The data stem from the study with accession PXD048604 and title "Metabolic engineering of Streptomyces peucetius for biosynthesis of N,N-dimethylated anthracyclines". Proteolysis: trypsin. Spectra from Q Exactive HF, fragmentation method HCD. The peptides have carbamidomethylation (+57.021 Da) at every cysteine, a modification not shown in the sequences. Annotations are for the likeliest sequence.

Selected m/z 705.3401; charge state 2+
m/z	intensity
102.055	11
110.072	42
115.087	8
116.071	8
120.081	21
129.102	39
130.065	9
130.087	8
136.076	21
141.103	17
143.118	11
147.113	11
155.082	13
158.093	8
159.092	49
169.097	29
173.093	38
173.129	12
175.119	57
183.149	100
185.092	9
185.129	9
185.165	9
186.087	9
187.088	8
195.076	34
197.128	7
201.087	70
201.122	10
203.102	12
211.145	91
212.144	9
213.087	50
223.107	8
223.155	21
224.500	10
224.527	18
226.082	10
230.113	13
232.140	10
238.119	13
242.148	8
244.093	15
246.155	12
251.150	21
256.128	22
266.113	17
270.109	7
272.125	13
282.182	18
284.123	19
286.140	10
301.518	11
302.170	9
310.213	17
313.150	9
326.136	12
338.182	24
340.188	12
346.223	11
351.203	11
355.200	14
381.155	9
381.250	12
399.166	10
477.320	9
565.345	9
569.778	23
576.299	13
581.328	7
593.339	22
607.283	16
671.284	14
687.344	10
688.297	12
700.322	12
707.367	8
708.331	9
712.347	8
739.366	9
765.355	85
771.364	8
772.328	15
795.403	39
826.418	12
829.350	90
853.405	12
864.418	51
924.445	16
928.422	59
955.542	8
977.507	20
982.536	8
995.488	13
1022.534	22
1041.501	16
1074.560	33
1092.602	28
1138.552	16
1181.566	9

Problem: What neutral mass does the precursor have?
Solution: Using (m/z − 1.00728) × 2, the mass is 1408.666 Da.

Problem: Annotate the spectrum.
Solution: imm E 102.06, imm Y 136.08, y1-NH3 158.09, a2 173.09, y1 175.12, b2 201.09, b3 272.13, internal APL 282.18, internal PLV 310.21, y2 338.18, internal APLV 381.25, y10++ 569.78, b6 581.33, y5-CH4SO 607.28, y5 671.28, y6-CH4SO 708.33, y7-CH4SO 765.36, y6 772.33, y7 829.35, y8-CH4SO 864.42, y8 928.42, y9-CH4SO 977.51, y9 1041.50, y10-CH4SO 1074.56, y10 1138.55

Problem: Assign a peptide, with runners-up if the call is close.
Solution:
#1 AEAPLVGTGM[Oxidation]EYR (0.99)
Likely co-fragmented peptide: ETWAANYGSGVEK, 2+, precursor 706.33. Ions: y1 147.11, y6 576.30, y7 739.37, y8 853.41, y9 924.45